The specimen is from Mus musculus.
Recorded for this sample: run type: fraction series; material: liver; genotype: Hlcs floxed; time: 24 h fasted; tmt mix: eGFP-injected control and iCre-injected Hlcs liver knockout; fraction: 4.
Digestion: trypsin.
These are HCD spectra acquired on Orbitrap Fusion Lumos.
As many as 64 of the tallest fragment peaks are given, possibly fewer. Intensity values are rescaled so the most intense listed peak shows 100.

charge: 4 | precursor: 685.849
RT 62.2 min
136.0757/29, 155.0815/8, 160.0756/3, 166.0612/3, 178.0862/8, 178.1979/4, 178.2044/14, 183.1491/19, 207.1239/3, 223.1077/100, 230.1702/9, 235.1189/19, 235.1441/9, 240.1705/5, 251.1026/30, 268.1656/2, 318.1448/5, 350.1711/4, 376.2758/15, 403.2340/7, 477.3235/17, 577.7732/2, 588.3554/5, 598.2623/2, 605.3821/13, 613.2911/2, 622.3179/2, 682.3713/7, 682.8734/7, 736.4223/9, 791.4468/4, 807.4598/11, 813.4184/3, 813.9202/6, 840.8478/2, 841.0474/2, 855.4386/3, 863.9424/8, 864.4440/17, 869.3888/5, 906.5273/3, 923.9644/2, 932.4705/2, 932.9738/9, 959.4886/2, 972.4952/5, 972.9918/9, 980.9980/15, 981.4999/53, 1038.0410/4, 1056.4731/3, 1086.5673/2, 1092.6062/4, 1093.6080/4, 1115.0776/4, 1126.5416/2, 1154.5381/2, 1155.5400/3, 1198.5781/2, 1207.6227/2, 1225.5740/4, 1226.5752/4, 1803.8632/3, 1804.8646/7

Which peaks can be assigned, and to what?
136.0757 imm Y
155.0815 int GP
207.1239 int PH-CO
223.1077 a2+
230.1702 cleaved tag
235.1189 int PH
251.1026 b2+
268.1656 int GPI
318.1448 int YGP
350.1711 b3+
376.2758 y1+
477.3235 y2+
588.3554 y3-NH3+
598.2623 int PHTFD
605.3821 y3+
682.3713 y9++
682.8734 y9++ isotope
736.4223 y4+
807.4598 y5+
813.4184 y11++
863.9424 y12++
906.5273 y6+
923.9644 y13-NH3++
932.4705 y13++
980.9980 y14++
1092.6062 y7+
1093.6080 y7+ isotope

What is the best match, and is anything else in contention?
SYVYGPIPHTFDRDWVAMQTK[TMT6plex] (prob. 99%)